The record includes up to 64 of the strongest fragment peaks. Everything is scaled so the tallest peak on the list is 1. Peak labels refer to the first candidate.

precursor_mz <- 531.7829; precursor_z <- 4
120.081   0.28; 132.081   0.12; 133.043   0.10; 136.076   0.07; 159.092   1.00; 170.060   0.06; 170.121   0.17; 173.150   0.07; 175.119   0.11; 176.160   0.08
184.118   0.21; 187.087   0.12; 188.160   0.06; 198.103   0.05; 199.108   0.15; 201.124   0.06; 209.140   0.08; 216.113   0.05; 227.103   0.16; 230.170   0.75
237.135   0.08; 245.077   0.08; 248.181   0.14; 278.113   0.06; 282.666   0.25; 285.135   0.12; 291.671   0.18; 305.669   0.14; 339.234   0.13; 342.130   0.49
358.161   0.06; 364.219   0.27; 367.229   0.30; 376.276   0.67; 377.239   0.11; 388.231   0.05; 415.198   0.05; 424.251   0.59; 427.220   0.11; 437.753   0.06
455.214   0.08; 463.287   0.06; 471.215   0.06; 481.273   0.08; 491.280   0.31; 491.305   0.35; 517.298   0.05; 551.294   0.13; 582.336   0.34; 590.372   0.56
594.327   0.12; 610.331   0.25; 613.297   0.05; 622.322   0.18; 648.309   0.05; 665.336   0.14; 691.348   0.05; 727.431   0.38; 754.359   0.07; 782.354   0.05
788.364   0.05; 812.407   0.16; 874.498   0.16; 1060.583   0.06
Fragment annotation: 159.092 imm. W; 230.170 tag ion; 376.276 y1; 424.251 b2; 590.372 y3; 342.130 int. PED; 727.431 y4; 491.305 y2; 582.336 a3; 367.229 b1; 120.081 imm. F; 364.219 y4²⁺; 610.331 b3; 184.118 b1²⁺; 874.498 y5; 227.103 int. PE; 199.108 int. PE-CO; 305.669 b3²⁺; 339.234 a1; 285.135 int. FH; 209.140 int. HV-CO; 455.214 int. PEDI; 237.135 int. HV; 245.077 int. ED; 437.753 y5²⁺; 1060.583 y6; 471.215 int. WFH; 358.161 int. EDI; 788.364 int. PEDIWF; 415.198 int. DIW
Proposed sequence: [TMT6plex]-HGWPEDIWFHVDK[TMT6plex]
Assignment confidence: 99%
Mods: a TMT 6/10/11-plex tag on the N-terminus and a TMT 6/10/11-plex tag on K13
Calculated monoisotopic mass: 2123.0994 Da
Mass error: +1.4 ppm
Backbone bonds with an ion: 9 of 12
Residues whose order the peaks leave open: P4-I7

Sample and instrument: Sample species: Homo sapiens. Sample conditions: material: lung tissue; clinical group: never-smoker lung adenocarcinoma without EGFR or ALK alteration; extract: tryptic peptides, high-pH reversed-phase fraction, global proteome; fraction: 21. Proteolytic enzyme: trypsin. The fragmentation method was HCD, and the measurements were made on Q Exactive.